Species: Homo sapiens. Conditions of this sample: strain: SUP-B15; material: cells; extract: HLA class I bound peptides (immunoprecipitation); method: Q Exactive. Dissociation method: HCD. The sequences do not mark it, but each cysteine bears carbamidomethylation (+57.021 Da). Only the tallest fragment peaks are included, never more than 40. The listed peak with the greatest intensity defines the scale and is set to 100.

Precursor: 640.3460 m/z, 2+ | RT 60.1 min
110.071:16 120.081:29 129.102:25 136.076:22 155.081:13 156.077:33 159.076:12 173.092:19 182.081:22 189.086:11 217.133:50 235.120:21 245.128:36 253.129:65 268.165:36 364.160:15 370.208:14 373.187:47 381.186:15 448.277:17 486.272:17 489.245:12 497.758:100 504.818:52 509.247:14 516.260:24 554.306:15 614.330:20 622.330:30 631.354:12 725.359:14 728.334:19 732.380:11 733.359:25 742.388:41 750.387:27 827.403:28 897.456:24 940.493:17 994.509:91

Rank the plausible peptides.
ATIPFQLQQPH (99%)

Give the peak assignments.
110.071 imm H, 120.081 imm F, 155.081 b2-H2O, 156.077 y1, 173.092 b2, 217.133 internal-PF-CO, 235.120 y2-H2O, 245.128 internal-PF, 253.129 y2, 268.165 b3-H2O, 364.160 y3-NH3, 370.208 internal-QLQ, 373.187 internal-PFQ, 381.186 y3, 486.272 internal-IPFQ, 489.245 y8-NH3++, 497.758 y8++, 509.247 y4, 614.330 internal-PFQLQ, 622.330 y5, 733.359 y6-NH3, 742.388 internal-PFQLQQ, 750.387 y6, 897.456 y7, 994.509 y8

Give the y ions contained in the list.
y1, y2, y3, y4, y5, y6, y7 and y8.